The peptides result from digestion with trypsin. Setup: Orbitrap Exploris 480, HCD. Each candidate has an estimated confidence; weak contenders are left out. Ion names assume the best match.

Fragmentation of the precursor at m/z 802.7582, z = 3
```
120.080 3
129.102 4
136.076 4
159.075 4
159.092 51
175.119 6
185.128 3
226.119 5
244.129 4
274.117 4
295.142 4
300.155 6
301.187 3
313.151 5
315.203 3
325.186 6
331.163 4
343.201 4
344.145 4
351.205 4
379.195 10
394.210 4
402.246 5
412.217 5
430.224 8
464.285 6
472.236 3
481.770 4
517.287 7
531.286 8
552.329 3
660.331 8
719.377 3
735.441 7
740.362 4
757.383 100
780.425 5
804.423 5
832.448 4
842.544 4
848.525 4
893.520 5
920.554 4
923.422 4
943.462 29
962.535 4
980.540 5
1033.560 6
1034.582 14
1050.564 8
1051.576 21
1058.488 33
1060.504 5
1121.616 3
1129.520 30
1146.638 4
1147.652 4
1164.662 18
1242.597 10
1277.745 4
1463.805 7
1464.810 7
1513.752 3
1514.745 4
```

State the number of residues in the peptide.
Residue count: 23.

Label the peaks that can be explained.
175.12 (y1), 402.25 (y3), 531.29 (y4), 660.33 (y5), 757.38 (y6), 379.20 (y6^2), 943.46 (y7), 472.24 (y7^2), 1058.49 (y8), 1129.52 (y9), 1242.60 (y10), 1513.75 (y13), 244.13 (b3), 343.20 (b4), 430.22 (b5), 780.43 (b9), 980.54 (b11), 1051.58 (b12), 1164.66 (b13), 1277.75 (b14), 1463.81 (b16), 740.36 (y6-NH3), 226.12 (b3-H2O), 325.19 (b4-H2O), 412.22 (b5-H2O), 962.54 (b11-H2O), 1033.56 (b12-H2O), 129.10 (a2), 315.20 (a4), 159.08 (internal SA), 185.13 (internal AL), 300.16 (internal LAD), 331.16 (internal GSVS), 351.21 (internal PGPV), 464.29 (internal PGPVI), 159.09 (imm(W)), 1464.81 (b16 iso1), 1514.75 (y13 iso1)

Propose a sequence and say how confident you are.
VGSVSPGPVISALLADWPEENLR [0.99]